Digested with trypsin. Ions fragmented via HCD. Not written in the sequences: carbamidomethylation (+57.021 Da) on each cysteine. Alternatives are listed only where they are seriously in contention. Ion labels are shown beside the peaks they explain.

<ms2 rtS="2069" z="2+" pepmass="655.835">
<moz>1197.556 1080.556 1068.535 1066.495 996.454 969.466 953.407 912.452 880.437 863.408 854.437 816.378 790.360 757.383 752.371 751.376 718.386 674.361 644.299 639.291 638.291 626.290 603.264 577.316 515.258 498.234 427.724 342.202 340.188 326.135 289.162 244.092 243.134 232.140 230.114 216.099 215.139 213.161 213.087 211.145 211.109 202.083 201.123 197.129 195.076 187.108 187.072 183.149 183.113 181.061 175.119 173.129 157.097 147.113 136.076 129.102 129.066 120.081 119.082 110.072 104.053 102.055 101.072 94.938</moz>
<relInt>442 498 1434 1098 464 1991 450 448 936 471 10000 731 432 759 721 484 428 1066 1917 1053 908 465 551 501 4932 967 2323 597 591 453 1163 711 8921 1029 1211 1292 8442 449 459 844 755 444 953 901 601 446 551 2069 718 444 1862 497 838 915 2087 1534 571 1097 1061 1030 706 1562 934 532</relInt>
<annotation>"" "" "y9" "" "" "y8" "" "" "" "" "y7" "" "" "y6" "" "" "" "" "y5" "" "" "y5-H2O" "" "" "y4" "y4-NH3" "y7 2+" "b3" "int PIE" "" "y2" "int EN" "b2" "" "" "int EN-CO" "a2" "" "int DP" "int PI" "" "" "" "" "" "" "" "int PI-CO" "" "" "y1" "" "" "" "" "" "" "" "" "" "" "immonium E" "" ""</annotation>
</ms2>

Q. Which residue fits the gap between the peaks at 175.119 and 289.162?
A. With a residue mass of 114.043, asparagine (N) matches the gap of 114.043.

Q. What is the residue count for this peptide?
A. The peptide is 11 residues long.

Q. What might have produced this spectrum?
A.
1. LEVDPIEPENR: confident

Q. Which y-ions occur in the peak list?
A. y1, y2, y4, y5, y6, y7, y8 and y9.

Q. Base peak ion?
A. The peak at m/z 854.437 comes from y7, that is, the last 7 residues (PIEPENR), charge 1+.

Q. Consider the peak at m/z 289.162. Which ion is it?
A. Assignment for m/z 289.162: y2, i.e. the last 2 residues (NR), charge 1+.